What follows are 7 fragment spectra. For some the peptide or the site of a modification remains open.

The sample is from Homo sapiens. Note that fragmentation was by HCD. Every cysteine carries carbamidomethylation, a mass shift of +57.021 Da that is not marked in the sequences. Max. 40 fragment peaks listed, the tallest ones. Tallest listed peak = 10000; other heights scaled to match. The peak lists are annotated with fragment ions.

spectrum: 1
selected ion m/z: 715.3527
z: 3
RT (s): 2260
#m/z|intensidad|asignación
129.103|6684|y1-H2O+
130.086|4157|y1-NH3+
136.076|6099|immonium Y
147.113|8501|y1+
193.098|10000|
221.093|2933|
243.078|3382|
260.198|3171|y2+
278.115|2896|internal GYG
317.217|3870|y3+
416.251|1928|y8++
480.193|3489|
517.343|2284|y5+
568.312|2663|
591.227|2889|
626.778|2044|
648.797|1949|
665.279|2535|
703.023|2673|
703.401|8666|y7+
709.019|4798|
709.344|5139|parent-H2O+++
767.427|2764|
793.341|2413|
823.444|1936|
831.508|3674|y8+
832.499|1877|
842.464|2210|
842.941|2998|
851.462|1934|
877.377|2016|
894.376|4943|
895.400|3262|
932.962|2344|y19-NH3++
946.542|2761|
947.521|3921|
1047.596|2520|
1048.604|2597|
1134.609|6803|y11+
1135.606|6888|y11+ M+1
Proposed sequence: (ac)-YGYGQGAGTLSTDKGESLGIK, probable
Modified residues: acetylation on the N-terminus | Precursor error: -3.3 ppm | Taxon: Homo sapiens | Measured neutral mass: 2143.036 Da

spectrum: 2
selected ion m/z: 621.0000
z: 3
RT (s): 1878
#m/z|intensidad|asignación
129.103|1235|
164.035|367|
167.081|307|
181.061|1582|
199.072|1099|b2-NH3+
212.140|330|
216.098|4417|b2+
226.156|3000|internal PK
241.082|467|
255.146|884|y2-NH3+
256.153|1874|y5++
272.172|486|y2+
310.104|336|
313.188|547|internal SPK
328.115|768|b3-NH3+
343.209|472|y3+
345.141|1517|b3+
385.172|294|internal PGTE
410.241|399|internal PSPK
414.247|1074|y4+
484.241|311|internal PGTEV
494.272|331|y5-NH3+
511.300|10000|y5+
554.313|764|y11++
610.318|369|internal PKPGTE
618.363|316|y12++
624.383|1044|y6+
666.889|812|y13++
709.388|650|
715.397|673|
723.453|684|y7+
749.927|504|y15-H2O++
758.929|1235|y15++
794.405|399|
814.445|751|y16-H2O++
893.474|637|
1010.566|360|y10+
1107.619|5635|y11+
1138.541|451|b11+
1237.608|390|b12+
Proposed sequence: SQEPSPKPGTEVIPAAPR, confident
Modified residues: none | Precursor error: +2.2 ppm | Taxon: Homo sapiens | Measured neutral mass: 1859.978 Da

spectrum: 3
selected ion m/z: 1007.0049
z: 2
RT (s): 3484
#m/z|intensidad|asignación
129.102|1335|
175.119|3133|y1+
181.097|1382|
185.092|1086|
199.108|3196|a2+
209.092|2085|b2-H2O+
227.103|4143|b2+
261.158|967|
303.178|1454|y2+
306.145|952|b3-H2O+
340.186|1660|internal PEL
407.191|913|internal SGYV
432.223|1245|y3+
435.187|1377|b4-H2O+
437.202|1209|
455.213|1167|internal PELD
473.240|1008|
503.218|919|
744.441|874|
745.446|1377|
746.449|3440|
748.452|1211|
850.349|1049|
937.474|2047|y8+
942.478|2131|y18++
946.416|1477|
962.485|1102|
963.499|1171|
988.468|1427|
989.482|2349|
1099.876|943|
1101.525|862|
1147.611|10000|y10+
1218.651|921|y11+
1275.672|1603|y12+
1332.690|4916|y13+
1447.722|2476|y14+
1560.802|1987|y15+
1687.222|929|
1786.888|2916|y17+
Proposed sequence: EPPELDGGAPLSGYVVEQR, confident
Modified residues: none | Precursor error: +5.0 ppm | Taxon: Homo sapiens | Measured neutral mass: 2011.995 Da

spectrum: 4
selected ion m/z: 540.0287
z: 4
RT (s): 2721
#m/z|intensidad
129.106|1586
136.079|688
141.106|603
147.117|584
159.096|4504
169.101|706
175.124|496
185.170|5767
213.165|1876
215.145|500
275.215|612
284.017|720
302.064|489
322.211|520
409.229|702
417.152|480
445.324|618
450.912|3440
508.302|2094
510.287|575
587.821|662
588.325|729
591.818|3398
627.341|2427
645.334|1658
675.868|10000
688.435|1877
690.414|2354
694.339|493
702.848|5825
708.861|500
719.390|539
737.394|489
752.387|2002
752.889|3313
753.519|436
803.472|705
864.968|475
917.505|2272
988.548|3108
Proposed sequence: (ac)-ADRRIVDDWANDGWGLKK, possible
Measured neutral mass: 2156.086 Da

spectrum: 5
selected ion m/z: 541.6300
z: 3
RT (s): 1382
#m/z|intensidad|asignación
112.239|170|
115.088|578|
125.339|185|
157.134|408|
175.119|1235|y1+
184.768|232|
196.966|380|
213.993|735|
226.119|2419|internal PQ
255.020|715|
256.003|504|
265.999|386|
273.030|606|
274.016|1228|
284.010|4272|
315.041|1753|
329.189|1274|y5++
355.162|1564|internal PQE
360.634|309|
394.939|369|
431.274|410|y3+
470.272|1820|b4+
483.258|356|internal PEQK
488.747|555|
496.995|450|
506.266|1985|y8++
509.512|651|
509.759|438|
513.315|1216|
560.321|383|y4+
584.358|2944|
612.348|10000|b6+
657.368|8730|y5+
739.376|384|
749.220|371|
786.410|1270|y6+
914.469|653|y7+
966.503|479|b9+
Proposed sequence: RAIEAAPQEPEQKR, probable
Modified residues: none | Precursor error: +9.0 ppm | Taxon: Homo sapiens | Measured neutral mass: 1621.868 Da

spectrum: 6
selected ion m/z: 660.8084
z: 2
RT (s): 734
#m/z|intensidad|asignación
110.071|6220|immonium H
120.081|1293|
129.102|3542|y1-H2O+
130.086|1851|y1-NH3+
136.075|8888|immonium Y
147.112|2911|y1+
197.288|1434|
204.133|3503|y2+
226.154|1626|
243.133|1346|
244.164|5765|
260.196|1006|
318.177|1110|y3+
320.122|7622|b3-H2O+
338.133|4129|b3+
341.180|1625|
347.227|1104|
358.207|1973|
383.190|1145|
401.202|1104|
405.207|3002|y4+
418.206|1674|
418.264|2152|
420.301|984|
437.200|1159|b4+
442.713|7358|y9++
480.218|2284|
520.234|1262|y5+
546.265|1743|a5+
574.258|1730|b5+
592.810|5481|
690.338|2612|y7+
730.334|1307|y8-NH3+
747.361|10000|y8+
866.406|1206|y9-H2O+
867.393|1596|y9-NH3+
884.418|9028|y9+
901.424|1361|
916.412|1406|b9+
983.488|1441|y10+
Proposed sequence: SSYVHGGLDSNGK, confident
Modified residues: none | Precursor error: -6.3 ppm | Taxon: Homo sapiens | Measured neutral mass: 1319.602 Da

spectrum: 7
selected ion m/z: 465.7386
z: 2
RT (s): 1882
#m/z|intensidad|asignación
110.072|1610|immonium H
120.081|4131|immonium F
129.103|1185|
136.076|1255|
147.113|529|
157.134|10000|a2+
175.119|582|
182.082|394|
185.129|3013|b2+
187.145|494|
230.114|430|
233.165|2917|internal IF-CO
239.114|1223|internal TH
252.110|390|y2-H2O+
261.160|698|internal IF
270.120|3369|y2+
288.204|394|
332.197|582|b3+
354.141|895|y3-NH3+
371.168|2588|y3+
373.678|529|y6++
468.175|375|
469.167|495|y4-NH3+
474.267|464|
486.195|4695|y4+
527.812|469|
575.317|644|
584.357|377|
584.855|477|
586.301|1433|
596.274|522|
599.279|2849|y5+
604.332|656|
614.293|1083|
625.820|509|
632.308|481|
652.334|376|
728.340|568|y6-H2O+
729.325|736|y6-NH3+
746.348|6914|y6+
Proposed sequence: AIFIDTHN, confident
Modified residues: none | Precursor error: +2.1 ppm | Taxon: Homo sapiens | Measured neutral mass: 929.463 Da